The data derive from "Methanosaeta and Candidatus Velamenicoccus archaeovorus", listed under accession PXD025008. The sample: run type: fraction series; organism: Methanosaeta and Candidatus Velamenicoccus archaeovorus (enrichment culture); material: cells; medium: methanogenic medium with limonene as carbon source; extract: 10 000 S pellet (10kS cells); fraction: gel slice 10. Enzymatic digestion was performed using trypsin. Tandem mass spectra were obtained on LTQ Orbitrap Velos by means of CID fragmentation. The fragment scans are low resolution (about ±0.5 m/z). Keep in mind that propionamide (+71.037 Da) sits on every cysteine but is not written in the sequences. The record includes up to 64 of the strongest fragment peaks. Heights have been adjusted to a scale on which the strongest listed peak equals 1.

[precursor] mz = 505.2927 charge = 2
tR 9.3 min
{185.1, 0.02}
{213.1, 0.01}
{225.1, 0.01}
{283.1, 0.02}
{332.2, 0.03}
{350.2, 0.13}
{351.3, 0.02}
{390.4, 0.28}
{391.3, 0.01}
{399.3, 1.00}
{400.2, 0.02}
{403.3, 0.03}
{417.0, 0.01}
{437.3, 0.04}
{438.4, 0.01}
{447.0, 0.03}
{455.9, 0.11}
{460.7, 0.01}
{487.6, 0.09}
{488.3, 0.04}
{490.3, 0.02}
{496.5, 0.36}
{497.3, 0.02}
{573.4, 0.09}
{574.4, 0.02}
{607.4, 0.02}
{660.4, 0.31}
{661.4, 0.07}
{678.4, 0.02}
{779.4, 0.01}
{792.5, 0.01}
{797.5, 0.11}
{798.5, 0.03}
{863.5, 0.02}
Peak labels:
- 403.3: y4
- 573.4: y6
- 660.4: y7
- 797.5: y8
- 399.3: y8++
- 455.9: y9++
- 350.2: b3
- 437.3: b4
- 607.4: b6
- 678.4: b7
- 792.5: b8
- 863.5: b9
- 390.4: y8-H2O++
- 447.0: y9-H2O++
- 490.3: b5-H2O
- 185.1: a2
- 496.5: precursor-H2O++
- 351.3: b3 isotope
- 438.4: b4 isotope
- 574.4: y6 isotope
- 798.5: y8 isotope
Rank 1: VLHSAVANAK [very high]
Elemental formula: C44H76N14O13
Explained intensity: 89%
Backbone bonds with an ion: 8 of 9
Precursor neutral mass: 1008.571 Da